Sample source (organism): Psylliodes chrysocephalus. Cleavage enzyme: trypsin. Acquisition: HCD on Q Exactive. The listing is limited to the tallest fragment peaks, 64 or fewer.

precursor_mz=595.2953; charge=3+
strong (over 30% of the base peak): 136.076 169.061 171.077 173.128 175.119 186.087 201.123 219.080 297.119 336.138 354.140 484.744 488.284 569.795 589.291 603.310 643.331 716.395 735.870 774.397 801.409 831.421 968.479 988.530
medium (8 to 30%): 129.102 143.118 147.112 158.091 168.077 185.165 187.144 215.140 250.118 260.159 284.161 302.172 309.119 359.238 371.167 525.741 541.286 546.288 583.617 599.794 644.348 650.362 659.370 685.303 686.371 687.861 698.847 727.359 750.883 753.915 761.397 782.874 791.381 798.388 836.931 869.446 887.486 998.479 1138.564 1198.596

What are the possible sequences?
QGQGQFGLHDLDEAIR
Confidence: 0.99

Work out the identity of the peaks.
175.119 [y1], 359.238 [y3], 488.284 [y4], 603.310 [y5], 716.395 [y6], 831.421 [y7], 968.479 [y8], 484.744 [y8++], 541.286 [y9++], 569.795 [y10++], 643.331 [y11++], 735.870 [y13++], 186.087 [b2], 371.167 [b4], 698.847 [y12-NH3++], 727.359 [y13-NH3++], 791.381 [y14-NH3++], 168.077 [b2-H2O], 169.061 [b2-NH3], 297.119 [b3-NH3], 354.140 [b4-NH3], 685.303 [b7-H2O], 798.388 [b8-H2O], 525.741 [b10-H2O++], 158.091 [a2], 589.291 [prec-H2O+++]

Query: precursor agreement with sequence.
m/z (calc) = 595.2956; error = -0.5 ppm.